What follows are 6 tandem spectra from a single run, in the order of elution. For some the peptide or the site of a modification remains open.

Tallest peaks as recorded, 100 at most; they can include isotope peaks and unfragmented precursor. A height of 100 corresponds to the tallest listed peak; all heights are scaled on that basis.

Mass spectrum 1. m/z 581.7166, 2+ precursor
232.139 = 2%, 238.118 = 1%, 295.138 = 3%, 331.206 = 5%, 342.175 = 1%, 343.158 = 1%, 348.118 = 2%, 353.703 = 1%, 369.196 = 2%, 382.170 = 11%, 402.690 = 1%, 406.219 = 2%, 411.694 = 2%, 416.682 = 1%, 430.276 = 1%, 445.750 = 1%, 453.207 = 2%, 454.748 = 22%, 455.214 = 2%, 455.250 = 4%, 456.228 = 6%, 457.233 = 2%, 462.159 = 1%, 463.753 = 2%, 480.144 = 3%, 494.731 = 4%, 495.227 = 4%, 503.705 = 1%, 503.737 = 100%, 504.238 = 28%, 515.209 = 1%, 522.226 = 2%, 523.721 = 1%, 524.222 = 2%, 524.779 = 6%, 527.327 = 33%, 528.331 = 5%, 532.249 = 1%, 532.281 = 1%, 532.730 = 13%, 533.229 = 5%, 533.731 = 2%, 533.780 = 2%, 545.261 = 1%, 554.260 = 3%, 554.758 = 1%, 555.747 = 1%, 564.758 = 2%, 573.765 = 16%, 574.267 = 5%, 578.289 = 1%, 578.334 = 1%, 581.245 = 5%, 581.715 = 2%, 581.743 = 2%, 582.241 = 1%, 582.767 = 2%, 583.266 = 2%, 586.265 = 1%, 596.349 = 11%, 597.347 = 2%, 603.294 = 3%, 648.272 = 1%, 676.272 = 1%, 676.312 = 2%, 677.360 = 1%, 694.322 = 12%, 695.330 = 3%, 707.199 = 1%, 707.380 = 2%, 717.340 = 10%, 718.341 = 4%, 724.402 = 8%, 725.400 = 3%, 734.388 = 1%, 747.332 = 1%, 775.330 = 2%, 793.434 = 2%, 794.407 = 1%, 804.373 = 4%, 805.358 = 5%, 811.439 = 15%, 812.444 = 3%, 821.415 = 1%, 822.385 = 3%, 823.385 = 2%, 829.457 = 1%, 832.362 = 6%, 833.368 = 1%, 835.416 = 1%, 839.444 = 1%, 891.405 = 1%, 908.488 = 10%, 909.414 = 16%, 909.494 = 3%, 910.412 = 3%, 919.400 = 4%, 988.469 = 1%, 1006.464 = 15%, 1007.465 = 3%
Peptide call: S[+79.9663]YDNFSGHR, probability 90%
Mods: phosphorylation on S1 | Explained intensity: 12% | Precursor neutral mass: 1161.419 Da
Peak assignments:
532.73	p-H3PO4 2+
717.34	y6
832.36	y7
456.23	y4
533.23	p-H3PO4 2+ 13C
718.34	y6 13C
603.29	y5
533.73	p-H3PO4 2+ 13C2
348.12	b3-H3PO4
581.72	p 2+
369.20	y3
457.23	y4 13C
462.16	b4-H3PO4
707.20	b5
833.37	y7 13C
586.27	y5-NH3
416.68	y7 2+

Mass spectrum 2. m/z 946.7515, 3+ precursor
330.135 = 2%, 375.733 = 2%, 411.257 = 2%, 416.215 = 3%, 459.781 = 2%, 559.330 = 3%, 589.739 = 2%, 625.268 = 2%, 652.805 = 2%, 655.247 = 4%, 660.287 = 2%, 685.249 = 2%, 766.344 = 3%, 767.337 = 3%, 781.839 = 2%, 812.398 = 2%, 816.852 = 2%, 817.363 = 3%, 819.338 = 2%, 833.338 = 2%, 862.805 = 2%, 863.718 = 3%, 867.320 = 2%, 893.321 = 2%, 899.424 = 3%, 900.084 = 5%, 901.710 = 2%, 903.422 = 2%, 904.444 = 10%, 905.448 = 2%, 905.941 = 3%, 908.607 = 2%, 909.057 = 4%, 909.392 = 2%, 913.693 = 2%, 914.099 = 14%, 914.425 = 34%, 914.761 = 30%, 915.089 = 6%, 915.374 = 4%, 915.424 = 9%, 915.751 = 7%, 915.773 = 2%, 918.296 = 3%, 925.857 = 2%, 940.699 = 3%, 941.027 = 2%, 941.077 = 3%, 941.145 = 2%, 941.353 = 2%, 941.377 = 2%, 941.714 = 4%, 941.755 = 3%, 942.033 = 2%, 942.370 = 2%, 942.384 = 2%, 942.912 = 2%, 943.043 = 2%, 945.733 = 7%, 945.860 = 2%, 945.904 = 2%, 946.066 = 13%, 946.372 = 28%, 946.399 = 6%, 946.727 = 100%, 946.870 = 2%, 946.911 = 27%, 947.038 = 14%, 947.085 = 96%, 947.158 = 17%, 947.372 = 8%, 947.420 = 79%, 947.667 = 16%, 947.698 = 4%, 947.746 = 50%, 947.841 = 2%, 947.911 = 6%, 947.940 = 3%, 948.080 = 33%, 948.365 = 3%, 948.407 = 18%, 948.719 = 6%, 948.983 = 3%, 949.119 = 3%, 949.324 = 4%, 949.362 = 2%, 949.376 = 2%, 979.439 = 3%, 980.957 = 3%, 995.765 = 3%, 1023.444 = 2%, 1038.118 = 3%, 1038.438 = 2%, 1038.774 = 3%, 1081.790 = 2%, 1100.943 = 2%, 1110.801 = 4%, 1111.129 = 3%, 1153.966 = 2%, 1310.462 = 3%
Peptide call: T[+79.9663]SQDYDQLPSC[+57.0215]SDGSQAPARPPKPR, probability 30%; else TSQDY[+79.9663]DQLPSC[+57.0215]SDGSQAPARPPKPR, probability 25%; else TS[+79.9663]QDYDQLPSC[+57.0215]SDGSQAPARPPKPR, probability 25%; else something else, probability 20%
Precursor neutral mass: 2837.233 Da
Peak assignments under the best match:
914.43	p-H3PO4 3+ 13C
914.76	p-H3PO4 3+ 13C2
914.10	p-H3PO4 3+
904.44	y17 2+
915.09	p-H3PO4 3+ 13C3
941.08	p-NH3 3+
559.33	y10 2+
918.30	b7
375.73	y6 2+
411.26	y7 2+
459.78	y8 2+
812.40	y15 2+

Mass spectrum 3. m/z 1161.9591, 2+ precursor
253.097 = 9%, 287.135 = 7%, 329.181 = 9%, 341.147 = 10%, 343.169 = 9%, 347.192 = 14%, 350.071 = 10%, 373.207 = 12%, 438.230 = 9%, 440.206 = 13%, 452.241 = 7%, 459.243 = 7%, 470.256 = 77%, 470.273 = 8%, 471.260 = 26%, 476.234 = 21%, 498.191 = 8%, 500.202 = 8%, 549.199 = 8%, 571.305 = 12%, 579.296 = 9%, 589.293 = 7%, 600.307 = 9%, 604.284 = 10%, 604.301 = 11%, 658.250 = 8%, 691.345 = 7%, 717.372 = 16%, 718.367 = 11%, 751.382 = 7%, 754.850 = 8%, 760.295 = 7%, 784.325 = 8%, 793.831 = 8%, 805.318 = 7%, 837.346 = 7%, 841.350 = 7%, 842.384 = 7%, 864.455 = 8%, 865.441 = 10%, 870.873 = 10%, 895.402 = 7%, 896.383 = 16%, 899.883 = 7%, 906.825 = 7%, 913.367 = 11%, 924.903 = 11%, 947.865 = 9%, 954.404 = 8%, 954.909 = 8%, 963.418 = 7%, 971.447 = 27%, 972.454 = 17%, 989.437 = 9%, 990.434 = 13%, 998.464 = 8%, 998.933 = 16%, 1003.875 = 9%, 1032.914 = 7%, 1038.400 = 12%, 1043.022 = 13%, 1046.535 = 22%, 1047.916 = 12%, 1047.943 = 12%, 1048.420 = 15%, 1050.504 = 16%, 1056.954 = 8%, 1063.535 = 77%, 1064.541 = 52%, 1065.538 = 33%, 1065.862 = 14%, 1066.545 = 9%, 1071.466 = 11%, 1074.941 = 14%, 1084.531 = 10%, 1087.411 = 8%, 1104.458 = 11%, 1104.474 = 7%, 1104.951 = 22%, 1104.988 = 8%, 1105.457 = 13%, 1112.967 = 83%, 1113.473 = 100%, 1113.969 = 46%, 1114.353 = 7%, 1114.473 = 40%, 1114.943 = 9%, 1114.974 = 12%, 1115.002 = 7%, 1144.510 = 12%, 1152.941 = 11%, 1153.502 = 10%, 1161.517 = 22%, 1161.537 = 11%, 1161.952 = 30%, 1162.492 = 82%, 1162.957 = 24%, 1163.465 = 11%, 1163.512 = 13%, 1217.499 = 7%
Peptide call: NDAQS[+79.9663]FDYDHDAFLGAEEAK, probability 85%; else NDAQSFDY[+79.9663]DHDAFLGAEEAK, probability 10%
Mods: phosphorylation on S5 | Explained intensity: 28% | Precursor neutral mass: 2321.904 Da
Peak assignments under the best match:
1113.47	p-H3PO4 2+ 13C
1112.97	p-H3PO4 2+
1113.97	p-H3PO4 2+ 13C2
1114.47	p-H3PO4 2+ 13C3
1104.95	y19 2+
476.23	y4
1050.50	y10
717.37	y7
347.19	y3
1105.46	y19 2+ 13C
1038.40	b9-H3PO4
604.30	y6
1152.94	p-H2O 2+
329.18	y3-H2O
947.87	y16 2+
498.19	b5-H3PO4
864.46	y8
760.30	b7-H3PO4

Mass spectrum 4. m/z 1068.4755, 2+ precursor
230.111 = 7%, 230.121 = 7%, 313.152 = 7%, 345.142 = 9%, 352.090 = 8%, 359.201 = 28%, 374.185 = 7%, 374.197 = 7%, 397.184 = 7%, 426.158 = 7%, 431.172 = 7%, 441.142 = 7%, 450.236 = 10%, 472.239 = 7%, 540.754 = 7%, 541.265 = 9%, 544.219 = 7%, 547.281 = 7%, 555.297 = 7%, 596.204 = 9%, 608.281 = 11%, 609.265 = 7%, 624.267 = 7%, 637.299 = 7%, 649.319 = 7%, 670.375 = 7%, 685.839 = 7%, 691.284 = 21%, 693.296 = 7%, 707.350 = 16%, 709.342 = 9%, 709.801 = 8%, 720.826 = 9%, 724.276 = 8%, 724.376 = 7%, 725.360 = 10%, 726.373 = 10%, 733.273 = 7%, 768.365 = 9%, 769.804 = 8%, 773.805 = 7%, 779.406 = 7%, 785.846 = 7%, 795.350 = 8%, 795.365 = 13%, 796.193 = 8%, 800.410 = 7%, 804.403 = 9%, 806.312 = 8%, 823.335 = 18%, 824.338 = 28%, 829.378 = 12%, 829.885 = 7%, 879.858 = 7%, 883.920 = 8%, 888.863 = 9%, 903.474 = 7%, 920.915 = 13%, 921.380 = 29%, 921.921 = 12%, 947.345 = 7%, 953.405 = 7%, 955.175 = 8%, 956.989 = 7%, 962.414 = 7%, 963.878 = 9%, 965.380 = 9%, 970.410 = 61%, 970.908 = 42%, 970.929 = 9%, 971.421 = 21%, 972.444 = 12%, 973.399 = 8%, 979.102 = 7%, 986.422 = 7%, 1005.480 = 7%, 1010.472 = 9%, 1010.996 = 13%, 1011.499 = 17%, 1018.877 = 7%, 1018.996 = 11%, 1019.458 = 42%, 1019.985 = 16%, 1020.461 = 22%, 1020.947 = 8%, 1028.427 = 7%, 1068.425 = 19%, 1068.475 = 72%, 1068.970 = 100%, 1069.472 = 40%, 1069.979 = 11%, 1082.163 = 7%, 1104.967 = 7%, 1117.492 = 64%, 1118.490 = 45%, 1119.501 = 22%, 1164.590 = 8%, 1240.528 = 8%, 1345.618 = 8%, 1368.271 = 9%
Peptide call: PVPSS[+79.9663]PFQVPVTEGC[+57.0215]DPSR, probability 80%; else PVPS[+79.9663]SPFQVPVTEGC[+57.0215]DPSR, probability 5%
Precursor neutral mass: 2134.936 Da
Peak assignments under the best match:
1068.97	p 2+ 13C
1068.48	p 2+
1117.49	y10
970.41	y17 2+
1118.49	y10 13C
970.91	y17 2+ 13C
1019.46	b9
1069.47	p 2+ 13C2
921.38	y8
359.20	y3
1119.50	y10 13C2
1020.46	b9 13C
691.28	y6
829.38	y15-H3PO4 2+
1069.98	p 2+ 13C3
450.24	b5-H3PO4
352.09	int. PSS[+79.9663]
547.28	b6-H3PO4
829.89	y15-H3PO4 2+ 13C

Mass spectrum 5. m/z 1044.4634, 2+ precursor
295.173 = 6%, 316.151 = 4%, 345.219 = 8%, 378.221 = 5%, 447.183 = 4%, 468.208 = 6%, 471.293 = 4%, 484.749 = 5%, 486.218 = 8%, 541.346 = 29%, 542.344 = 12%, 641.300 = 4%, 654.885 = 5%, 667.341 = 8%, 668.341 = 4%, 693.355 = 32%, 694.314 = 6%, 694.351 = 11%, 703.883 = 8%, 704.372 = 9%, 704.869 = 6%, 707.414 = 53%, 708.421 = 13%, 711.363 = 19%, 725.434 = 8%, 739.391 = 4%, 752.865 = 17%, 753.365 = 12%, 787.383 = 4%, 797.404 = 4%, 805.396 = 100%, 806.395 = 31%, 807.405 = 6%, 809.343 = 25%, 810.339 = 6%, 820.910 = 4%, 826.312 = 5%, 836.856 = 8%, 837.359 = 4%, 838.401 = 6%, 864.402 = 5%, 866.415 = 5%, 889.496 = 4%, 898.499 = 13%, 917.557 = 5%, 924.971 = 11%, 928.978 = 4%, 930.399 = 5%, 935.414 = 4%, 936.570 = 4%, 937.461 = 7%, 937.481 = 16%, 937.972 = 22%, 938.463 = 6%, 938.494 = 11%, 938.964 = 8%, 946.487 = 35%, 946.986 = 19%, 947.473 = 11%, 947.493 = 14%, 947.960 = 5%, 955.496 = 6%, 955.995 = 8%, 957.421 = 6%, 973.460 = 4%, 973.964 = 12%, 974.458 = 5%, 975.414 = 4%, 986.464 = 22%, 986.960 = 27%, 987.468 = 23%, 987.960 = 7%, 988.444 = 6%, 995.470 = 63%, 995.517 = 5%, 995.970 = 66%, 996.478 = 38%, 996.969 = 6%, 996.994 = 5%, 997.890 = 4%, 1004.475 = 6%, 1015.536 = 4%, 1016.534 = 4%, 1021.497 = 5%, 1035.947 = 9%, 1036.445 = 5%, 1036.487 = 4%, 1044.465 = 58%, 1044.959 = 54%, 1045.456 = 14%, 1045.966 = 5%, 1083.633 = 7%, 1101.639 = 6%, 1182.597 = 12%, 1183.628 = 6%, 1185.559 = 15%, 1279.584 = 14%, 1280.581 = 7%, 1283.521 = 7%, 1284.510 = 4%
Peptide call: DLSTS[+79.9663]PKPS[+79.9663]PIPS[+79.9663]PVLGR, probability 80%; else DLS[+79.9663]TSPKPS[+79.9663]PIPS[+79.9663]PVLGR, probability 10%
Precursor neutral mass: 2086.912 Da
Peak assignments under the best match:
805.40	y7
995.97	p-H3PO4 2+ 13C
995.47	p-H3PO4 2+
1044.47	p 2+
1044.96	p 2+ 13C
707.41	y7-H3PO4
996.48	p-H3PO4 2+ 13C2
806.40	y7 13C
541.35	y5
809.34	b7
937.97	y17-H3PO4 2+
711.36	b7-H3PO4
752.87	y13 2+
1185.56	b11-H3PO4
1279.58	y11
1045.46	p 2+ 13C2
708.42	y7-H3PO4 13C
753.37	y13 2+ 13C
542.34	y5 13C
1035.95	p-NH3 2+
703.88	y13-H3PO4 2+
345.22	y3
486.22	b5-H3PO4
1283.52	b11
1280.58	y11 13C
807.41	y7 13C2
810.34	b7 13C
957.42	b17 2+
917.56	y9-H3PO4
1045.97	p 2+ 13C3
930.40	y16 2+
1036.45	p-NH3 2+ 13C
1015.54	y9
787.38	y7-H2O
1016.53	y9 13C
316.15	b3
975.41	b9-H3PO4

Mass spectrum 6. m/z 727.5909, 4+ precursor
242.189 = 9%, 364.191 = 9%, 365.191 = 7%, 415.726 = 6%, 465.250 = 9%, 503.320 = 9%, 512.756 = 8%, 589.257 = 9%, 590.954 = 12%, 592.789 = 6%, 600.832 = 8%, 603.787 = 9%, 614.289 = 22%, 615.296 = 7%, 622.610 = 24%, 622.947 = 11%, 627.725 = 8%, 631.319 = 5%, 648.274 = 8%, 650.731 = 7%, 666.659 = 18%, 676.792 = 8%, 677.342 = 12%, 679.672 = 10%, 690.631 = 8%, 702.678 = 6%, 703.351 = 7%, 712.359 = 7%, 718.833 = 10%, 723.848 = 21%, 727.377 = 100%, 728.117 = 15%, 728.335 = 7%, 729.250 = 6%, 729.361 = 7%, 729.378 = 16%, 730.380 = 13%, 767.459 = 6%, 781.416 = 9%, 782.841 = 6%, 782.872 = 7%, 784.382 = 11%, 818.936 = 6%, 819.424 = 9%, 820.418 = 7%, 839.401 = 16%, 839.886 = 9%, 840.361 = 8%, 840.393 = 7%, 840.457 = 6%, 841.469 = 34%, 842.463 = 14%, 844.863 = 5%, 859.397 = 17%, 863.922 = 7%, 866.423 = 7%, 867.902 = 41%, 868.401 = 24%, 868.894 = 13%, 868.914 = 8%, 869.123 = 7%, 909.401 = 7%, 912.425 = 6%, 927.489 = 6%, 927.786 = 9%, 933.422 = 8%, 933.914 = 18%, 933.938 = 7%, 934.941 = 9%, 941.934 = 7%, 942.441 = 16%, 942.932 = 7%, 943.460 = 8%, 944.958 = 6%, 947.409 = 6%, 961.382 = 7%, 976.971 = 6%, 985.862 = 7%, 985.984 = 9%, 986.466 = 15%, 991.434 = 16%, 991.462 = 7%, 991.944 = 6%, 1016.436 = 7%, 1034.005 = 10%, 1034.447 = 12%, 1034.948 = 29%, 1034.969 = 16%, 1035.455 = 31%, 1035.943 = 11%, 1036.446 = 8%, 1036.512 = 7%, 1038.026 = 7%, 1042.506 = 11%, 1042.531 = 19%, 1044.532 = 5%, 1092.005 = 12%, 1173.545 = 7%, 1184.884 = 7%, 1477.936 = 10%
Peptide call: KPIC[+57.0215]DLISDMGNLVHATNS[+79.9663]EEDIKK, probability 55%; else KPIC[+57.0215]DLISDMGNLVHAT[+79.9663]NSEEDIKK, probability 20%; else something else, probability 25%
Precursor neutral mass: 2906.334 Da
Peak assignments under the best match:
867.90	y15 2+
1035.46	y18 2+ 13C2
1034.95	y18 2+ 13C
622.61	y16 3+
868.40	y15 2+ 13C
614.29	b5
1042.53	b9
859.40	y15-NH3 2+
839.40	y14 2+
1034.45	y18 2+
622.95	y16 3+ 13C
503.32	y4
364.19	b6 2+
933.42	y16 2+
512.76	b9-H2O 2+
1173.55	b10
941.93	y17-H3PO4 2+
729.36	b13 2+
615.30	b5 13C
840.46	b7
927.49	b8

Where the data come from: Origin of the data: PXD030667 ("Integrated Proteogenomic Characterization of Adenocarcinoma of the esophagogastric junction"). The sample under study is from Homo sapiens. The proteins underwent trypsin digestion. Mass spectrometer used: autoflex.